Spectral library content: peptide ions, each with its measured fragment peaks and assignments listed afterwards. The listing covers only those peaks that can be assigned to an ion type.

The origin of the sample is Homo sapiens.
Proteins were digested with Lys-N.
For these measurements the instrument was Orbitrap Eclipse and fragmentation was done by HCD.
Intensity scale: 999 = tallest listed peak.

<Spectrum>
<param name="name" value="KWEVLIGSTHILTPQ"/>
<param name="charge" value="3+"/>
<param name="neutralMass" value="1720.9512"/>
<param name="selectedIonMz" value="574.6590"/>
<mz>130.05 147.08 159.09 171.11 215.14 227.10 244.13 298.15 543.29 567.31 567.80 576.31 632.86 656.38 689.40 730.91 769.46 996.56 1014.56 1151.62</mz>
<y>112 350 78 71 51 233 999 68 127 168 116 688 367 220 118 174 105 122 165 117</y>
<annotation>"y1-NH3" "y1" "W immonium" "int IG" "int LT" "y2-NH3" "y2" "b2-NH3" "b4" "b10-H2O++" "b10-NH3++" "b10++" "b11++" "b5" "b12++" "b13-H2O++" "b6" "b9-H2O" "b9" "b10"</annotation>
</Spectrum>
Match probability: 99%

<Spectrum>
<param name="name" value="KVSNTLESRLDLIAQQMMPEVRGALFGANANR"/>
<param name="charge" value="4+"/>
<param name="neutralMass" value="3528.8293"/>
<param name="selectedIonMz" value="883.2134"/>
<mz>120.08 175.12 210.16 211.14 227.10 228.17 602.30 622.34 623.34 678.87 727.87 735.42 736.39 749.37 770.94 772.41 801.92 834.96 862.45 867.43 878.96 879.21 899.00 920.14 922.96 931.46 963.16 964.51 986.99 995.49 1000.86 1021.53 1031.02 1034.54 1034.87 1072.56 1087.55 1101.57 1134.59 1134.92 1143.08 1144.09 1201.61 1243.68 1356.72 1454.76 1455.76 1469.86 1540.86</mz>
<y>127 79 53 40 44 93 37 161 298 133 36 111 251 42 81 40 181 102 39 250 419 550 104 156 45 249 85 74 52 189 156 34 356 85 178 140 104 999 364 927 50 202 42 51 38 38 40 35 43</y>
<annotation>"F immonium" "y1" "b2-H2O" "b2-NH3" "int PE" "b2" "y6" "b11++" "y12++" "b12++" "y14-NH3++" "b13++" "y14++" "y7" "b14++" "b7" "y15++" "b15++" "y8" "y16++" "precursor-NH3++++" "precursor-NH3++++ M+1" "b16++" "y25+++" "y17-NH3++" "y17++" "y26+++" "b17++" "y18-NH3++" "y18++" "y27+++" "b18-NH3++" "y19++" "y28+++" "y28+++ M+1" "y29+++" "y20++" "y30+++" "y31+++" "y31+++ M+1" "b20++" "y21++" "y22++" "b11" "y13-H2O" "y14-NH3" "b26-H2O++" "b13" "b14"</annotation>
</Spectrum>
Match probability: 99%